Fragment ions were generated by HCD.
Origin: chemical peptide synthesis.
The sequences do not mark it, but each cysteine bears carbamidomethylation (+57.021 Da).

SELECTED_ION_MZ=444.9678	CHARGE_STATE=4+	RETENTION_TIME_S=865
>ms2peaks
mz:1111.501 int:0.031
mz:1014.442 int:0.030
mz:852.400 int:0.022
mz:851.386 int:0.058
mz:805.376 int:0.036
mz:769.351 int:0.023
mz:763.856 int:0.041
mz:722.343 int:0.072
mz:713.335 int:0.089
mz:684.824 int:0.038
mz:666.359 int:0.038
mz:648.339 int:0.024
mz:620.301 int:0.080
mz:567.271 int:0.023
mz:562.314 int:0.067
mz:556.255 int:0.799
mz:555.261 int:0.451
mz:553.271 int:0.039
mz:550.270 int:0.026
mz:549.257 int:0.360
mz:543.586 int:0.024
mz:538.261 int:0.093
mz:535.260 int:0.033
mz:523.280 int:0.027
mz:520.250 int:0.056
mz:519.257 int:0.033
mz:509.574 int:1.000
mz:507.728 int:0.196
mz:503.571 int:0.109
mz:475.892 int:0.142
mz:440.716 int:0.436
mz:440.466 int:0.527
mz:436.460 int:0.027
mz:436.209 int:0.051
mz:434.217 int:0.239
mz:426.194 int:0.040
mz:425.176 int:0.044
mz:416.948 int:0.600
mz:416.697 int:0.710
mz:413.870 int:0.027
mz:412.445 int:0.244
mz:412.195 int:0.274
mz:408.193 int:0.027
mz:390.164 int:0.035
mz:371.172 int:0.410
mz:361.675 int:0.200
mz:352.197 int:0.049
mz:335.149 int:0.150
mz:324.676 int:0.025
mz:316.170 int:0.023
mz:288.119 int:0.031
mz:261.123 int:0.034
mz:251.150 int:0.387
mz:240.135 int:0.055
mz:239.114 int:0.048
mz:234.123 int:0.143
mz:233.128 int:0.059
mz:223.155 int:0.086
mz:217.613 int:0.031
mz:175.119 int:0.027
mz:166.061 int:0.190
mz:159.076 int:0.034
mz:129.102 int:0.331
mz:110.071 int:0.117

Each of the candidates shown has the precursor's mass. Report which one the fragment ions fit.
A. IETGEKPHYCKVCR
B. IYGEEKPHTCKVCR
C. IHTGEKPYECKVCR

The answer is C, IHTGEKPYECKVCR.

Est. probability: 99%
Peak annotations: y1 (175.119) | y2 (335.149) | y3 (434.217) | y3^2+ (217.613) | y4 (562.314) | y5 (722.343) | y5^2+ (361.675) | y6 (851.386) | y6^2+ (426.194) | y7 (1014.442) | y7^2+ (507.728) | y8 (1111.501) | y8^2+ (556.255) | y8^3+ (371.172) | y9^2+ (620.301) | y9^3+ (413.870) | y10^2+ (684.824) | y11^2+ (713.335) | y11^3+ (475.892) | y12^2+ (763.856) | y12^3+ (509.574) | y13^3+ (555.261) | y13^4+ (416.697) | b2 (251.150) | b3 (352.197) | b5 (538.261) | b6 (666.359) | b5-H2O (520.250) | b6-H2O^2+ (324.676) | b9-H2O^2+ (519.257) | a2 (223.155) | prec-H2O^4+ (440.466) | prec-NH3^4+ (440.716) | internal TG (159.076) | internal PY-CO (233.128) | internal HT (239.114) | internal PY (261.123) | internal TGE (288.119) | internal PYE (390.164) | internal HTGE (425.176) | Imm-H (110.071) | y13^4+ isotope (416.948)